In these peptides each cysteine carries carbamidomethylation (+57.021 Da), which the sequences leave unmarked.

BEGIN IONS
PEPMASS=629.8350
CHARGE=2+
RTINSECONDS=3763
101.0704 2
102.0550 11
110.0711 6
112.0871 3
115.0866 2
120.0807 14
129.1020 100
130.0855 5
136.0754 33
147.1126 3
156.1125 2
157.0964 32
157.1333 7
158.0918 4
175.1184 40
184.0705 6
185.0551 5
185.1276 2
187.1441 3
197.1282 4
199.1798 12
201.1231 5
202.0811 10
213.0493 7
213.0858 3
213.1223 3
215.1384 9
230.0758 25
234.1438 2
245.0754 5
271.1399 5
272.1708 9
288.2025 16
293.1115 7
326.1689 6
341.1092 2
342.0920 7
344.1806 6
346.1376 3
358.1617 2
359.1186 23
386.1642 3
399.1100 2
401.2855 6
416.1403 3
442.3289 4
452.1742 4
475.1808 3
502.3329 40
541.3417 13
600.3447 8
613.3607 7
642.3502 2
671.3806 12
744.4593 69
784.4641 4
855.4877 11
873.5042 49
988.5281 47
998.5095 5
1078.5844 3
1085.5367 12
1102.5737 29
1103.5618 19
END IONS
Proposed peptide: GVNDEIETILR, secure
Monoisotopic mass: 1257.6565 Da | Precursor mass error: -0.8 ppm | Bond coverage: 8 of 10 | Order taken from the database: G1-V2, I6-E7
Labelled peaks: a2+ 129.1020, y6+ 744.4593, y7+ 873.5042, y8+ 988.5281, y4+ 502.3329, y1+ 175.1184, b2+ 157.0964, y9+ 1102.5737, internal ND 230.0758, internal NDE 359.1186, y2+ 288.2025, y9-NH3+ 1085.5367, imm. E 102.0550, y7-H2O+ 855.4877, internal ND-CO 202.0811, internal TI 215.1384, y5-H2O+ 613.3607, internal IET-H2O 326.1689, y3+ 401.2855, internal IET 344.1806, internal DE 245.0754, b3+ 271.1399, y1-NH3+ 158.0918, internal TI-H2O 197.1282, imm. R-NH3 112.0871, internal TI-CO 187.1441, b4+ 386.1642, internal DEI 358.1617, internal NDE-H2O 341.1092

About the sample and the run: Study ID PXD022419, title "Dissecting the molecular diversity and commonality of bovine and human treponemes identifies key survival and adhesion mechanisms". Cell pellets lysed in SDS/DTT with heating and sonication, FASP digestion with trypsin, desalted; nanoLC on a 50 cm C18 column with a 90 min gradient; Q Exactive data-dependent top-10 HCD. The sample: material: cell pellet. Peptides were produced with trypsin as the protease. Instrument = Q Exactive.